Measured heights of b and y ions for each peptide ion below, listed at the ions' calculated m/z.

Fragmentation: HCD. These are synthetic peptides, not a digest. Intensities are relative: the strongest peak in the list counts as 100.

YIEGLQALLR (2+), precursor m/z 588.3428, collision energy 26
-----
175.1190[4%] y1
277.1547[32%] b2
288.2030[4%] y2
401.2871[4%] y3
406.1973[6%] b3
450.2691[5%] y8^2+
463.2187[5%] b4
472.3242[10%] y4
506.8111[4%] y9^2+
576.3028[2%] b5
600.3828[17%] y5
713.4669[5%] y6
770.4883[34%] y7
899.5309[100%] y8
1012.6149[4%] y9
-----

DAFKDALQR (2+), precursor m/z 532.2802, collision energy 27
-----
175.1190[10%] y1
187.0713[12%] b2
303.1775[5%] y2
334.1397[7%] b3
365.7140[31%] y6^2+
416.2616[9%] y3
439.2481[61%] y7^2+
462.2347[3%] b4
474.7667[43%] y8^2+
487.2987[29%] y4
577.2617[10%] b5
602.3256[100%] y5
648.2988[4%] b6
730.4206[51%] y6
761.3828[3%] b7
877.4890[13%] y7
889.4414[2%] b8
-----

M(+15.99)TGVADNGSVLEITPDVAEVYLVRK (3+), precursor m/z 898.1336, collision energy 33
-----
147.1128[11%] y1
249.0903[42%] b2
303.2139[5%] y2
306.1118[7%] b3
402.2823[6%] y3
405.1802[13%] b4
515.3664[7%] y4
591.2443[4%] b6
644.8666[20%] y11^2+
678.4297[20%] y5
695.3904[5%] y12^2+
777.4981[12%] y6
849.3407[6%] b9
906.5407[14%] y7
948.4091[9%] b10
977.5778[30%] y8
1076.6462[24%] y9
1144.6102[5%] y21^2+
1190.5358[5%] b12
1288.7260[100%] y11
1303.6199[6%] b13
1389.7737[35%] y12
1502.8577[16%] y13
1631.9003[10%] y14
1744.9844[7%] y15
-----

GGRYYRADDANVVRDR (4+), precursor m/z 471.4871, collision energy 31
-----
115.0502[5%] b2
175.1190[60%] y1
271.1513[10%] b3
290.1459[10%] y2
322.6956[5%] y5^2+
377.1932[20%] b6^2+
415.2356[100%] y7^2+
429.5569[10%] y11^3+
470.2252[50%] b8^2+
472.7491[65%] y8^2+
483.9113[25%] y12^3+
527.7387[75%] b9^2+
530.2625[30%] y9^2+
531.9342[10%] b14^3+
538.2657[65%] y13^3+
563.2573[30%] b10^2+
565.7811[45%] y10^2+
570.2765[65%] b15^3+
597.2780[15%] b5
620.2787[100%] b11^2+
669.8129[10%] b12^2+
-----

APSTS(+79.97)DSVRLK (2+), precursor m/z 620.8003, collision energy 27
-----
147.1128[15%] y1
169.0972[19%] b2
256.1292[13%] b3
260.1969[5%] y2
357.1768[7%] b4
416.2980[10%] y3
491.2055[7%] b9^2+
493.2393[4%] y8^2+
515.3664[6%] y4
536.7554[50%] y9^2+
547.7476[6%] b10^2+
585.2817[100%] y10^2+
602.3984[17%] y5
639.2021[8%] b6
717.4254[15%] y6
884.4237[10%] y7
985.4714[6%] y8
1072.5034[24%] y9
1094.4878[6%] b10
1169.5562[4%] y10
-----

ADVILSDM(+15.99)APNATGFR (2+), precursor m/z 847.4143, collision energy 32
-----
175.1190[8%] y1
187.0713[5%] b2
286.1397[100%] b3
322.1874[3%] y2
379.2088[13%] y3
399.2238[41%] b4
480.2565[11%] y4
512.3079[6%] b5
551.2936[5%] y5
599.3399[1%] b6
648.3061[5%] y12^2+
665.3365[3%] y6
714.3668[2%] b7
762.3893[72%] y7
833.4265[30%] y8
861.4022[1%] b8
980.4619[16%] y9
1095.4888[18%] y10
1182.5208[61%] y11
1214.5721[2%] b12
1295.6049[35%] y12
1408.6890[4%] y13
-----